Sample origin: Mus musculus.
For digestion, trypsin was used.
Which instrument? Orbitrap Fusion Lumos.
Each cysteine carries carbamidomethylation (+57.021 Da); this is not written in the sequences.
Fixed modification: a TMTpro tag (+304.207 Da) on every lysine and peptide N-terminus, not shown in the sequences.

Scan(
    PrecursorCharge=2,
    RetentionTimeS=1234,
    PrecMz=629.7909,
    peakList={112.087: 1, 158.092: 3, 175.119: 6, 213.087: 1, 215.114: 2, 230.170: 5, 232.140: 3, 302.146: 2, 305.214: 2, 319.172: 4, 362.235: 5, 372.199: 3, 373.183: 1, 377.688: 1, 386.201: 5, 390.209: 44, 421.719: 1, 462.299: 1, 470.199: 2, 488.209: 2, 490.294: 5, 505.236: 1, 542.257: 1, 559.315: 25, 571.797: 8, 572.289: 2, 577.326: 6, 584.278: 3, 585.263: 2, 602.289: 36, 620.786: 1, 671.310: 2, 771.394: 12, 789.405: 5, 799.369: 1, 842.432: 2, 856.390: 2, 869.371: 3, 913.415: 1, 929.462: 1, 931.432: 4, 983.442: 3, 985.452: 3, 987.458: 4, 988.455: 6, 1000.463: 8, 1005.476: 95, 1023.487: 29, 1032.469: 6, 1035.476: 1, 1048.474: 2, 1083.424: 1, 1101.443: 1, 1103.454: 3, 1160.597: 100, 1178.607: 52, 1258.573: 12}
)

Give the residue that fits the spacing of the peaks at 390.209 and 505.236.
Taking the difference yields 115.027, in agreement with aspartate (D), residue mass 115.027.

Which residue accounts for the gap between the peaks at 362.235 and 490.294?
Gap: 128.059 | Match: glutamine (Q) | Residue mass: 128.059

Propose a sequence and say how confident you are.
1. GQS[Phospho]PDASGR [confident]

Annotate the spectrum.
175.119 y1, 232.140 y2, 319.172 y3, 390.209 y4, 505.236 y5, 602.289 y6, 362.235 b1, 490.294 b2, 869.371 b5, 158.092 y1-NH3, 215.114 y2-NH3, 302.146 y3-NH3, 372.199 y4-H2O, 373.183 y4-NH3, 488.209 y5-NH3, 584.278 y6-H2O, 585.263 y6-NH3, 671.310 y7-H3PO4, 799.369 y8-H3PO4, 559.315 b3-H3PO4, 771.394 b5-H3PO4, 842.432 b6-H3PO4, 929.462 b7-H3PO4, 462.299 a2, 620.786 prec-H2O^2+, 1258.573 prec, 112.087 immonium R-NH3, 305.214 tag ion

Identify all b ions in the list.
b1, b2 and b5.

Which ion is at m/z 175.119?
You are looking at y1 at m/z 175.119, which corresponds to the last residue (R), charge 1+.